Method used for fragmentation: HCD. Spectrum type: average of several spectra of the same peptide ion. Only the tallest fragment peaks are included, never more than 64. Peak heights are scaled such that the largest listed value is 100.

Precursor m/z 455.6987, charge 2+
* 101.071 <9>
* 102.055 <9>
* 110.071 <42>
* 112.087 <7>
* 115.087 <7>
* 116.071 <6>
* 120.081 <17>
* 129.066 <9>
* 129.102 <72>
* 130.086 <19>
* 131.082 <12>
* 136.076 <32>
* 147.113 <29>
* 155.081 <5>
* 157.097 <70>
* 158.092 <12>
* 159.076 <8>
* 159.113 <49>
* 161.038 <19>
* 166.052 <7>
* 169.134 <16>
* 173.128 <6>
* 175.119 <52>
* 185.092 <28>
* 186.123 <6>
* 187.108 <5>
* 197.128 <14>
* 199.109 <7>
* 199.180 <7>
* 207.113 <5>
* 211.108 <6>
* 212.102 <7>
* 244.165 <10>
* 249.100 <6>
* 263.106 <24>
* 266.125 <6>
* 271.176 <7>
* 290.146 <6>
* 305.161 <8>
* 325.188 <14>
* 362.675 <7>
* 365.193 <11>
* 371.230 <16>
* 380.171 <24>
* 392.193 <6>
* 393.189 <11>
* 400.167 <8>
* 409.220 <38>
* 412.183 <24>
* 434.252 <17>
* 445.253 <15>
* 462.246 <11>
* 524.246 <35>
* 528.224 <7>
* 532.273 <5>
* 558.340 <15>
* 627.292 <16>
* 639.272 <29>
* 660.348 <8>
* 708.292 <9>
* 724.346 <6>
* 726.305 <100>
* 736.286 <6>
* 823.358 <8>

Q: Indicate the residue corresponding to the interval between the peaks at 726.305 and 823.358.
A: The spacing comes out at 97.053. That corresponds to proline (P), residue mass 97.053.

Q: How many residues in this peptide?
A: A total of 8 residues.

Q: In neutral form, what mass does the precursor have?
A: 909.383 Da, where the mass equals 2 times (m/z − 1.00728).

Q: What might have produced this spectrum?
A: SPSDDSFR
Conf.: 99%

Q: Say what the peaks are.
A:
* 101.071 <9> none
* 102.055 <9> none
* 110.071 <42> none
* 112.087 <7> immonium R-NH3
* 115.087 <7> none
* 116.071 <6> none
* 120.081 <17> immonium F
* 129.066 <9> none
* 129.102 <72> none
* 130.086 <19> none
* 131.082 <12> none
* 136.076 <32> none
* 147.113 <29> none
* 155.081 <5> none
* 157.097 <70> a2
* 158.092 <12> y1-NH3
* 159.076 <8> none
* 159.113 <49> none
* 161.038 <19> none
* 166.052 <7> none
* 169.134 <16> none
* 173.128 <6> none
* 175.119 <52> y1
* 185.092 <28> b2
* 186.123 <6> none
* 187.108 <5> none
* 197.128 <14> none
* 199.109 <7> none
* 199.180 <7> none
* 207.113 <5> none
* 211.108 <6> none
* 212.102 <7> none
* 244.165 <10> none
* 249.100 <6> none
* 263.106 <24> none
* 266.125 <6> none
* 271.176 <7> none
* 290.146 <6> none
* 305.161 <8> y2-NH3
* 325.188 <14> none
* 362.675 <7> none
* 365.193 <11> none
* 371.230 <16> none
* 380.171 <24> none
* 392.193 <6> y3-NH3
* 393.189 <11> none
* 400.167 <8> none
* 409.220 <38> y3
* 412.183 <24> y7 2+
* 434.252 <17> none
* 445.253 <15> none
* 462.246 <11> none
* 524.246 <35> y4
* 528.224 <7> none
* 532.273 <5> none
* 558.340 <15> none
* 627.292 <16> none
* 639.272 <29> y5
* 660.348 <8> none
* 708.292 <9> y6-H2O
* 724.346 <6> none
* 726.305 <100> y6
* 736.286 <6> none
* 823.358 <8> y7

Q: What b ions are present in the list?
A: b2.

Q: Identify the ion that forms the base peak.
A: m/z 726.305 is labelled y6, which refers to the last 6 residues (SDDSFR), charge 1+.

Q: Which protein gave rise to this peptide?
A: DNA-binding transcriptional activator MhpR (mhpR, P77569), residues 64 to 71.

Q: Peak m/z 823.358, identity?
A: m/z 823.358 corresponds to y7, i.e. the last 7 residues (PSDDSFR), charge 1+.